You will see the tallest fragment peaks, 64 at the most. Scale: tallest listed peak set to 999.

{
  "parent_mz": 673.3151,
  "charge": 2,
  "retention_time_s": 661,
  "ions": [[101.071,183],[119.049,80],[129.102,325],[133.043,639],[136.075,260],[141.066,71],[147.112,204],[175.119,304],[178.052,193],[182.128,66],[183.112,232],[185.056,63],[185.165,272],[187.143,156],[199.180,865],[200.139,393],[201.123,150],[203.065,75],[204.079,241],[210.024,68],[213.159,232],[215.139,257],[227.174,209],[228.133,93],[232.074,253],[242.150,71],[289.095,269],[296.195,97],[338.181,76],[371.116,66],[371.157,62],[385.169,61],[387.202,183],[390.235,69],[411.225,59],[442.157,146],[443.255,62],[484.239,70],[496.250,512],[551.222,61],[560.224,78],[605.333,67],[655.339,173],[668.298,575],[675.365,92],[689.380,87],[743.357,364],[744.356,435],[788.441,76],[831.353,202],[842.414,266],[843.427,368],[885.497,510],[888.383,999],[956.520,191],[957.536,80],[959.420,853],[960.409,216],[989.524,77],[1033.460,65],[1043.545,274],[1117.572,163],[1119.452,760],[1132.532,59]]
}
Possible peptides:
* LLC[Carbamidomethyl]AGYGDGTYR (99%)
Precursor mass error: +1.8 ppm | Share of listed intensity explained: 50% | Cleavages seen: 8 of 11 | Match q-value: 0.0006 | Source protein: Myosin heavy chain kinase A (mhkA, P42527) | Protein's organism: Dictyostelium discoideum | Residues whose order the peaks leave open: G7-D8, G9-T10
Assignments: y8 = 888.383, a2 = 199.180, y9 = 959.420, y10 = 1119.452, Imm-C(cam) = 133.043, y6 = 668.298, y4 = 496.250, y1 = 175.119, int C[Carbamidomethyl]AG = 289.095, Imm-Y = 136.075, int C[Carbamidomethyl]A = 232.074, int C[Carbamidomethyl]A-CO = 204.079, b2 = 227.174, y7 = 831.353, b3 = 387.202, y10++ = 560.224, y2 = 338.181, y10-H2O++ = 551.222

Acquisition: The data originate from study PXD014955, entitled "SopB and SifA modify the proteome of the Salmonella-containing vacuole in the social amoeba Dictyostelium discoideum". Species listed for the study: Dictyostelium discoideum and Salmonella enterica subsp. enterica serovar Typhimurium str. 14028S. Digestion of the proteins employed trypsin. Run on Q Exactive, fragmented with HCD.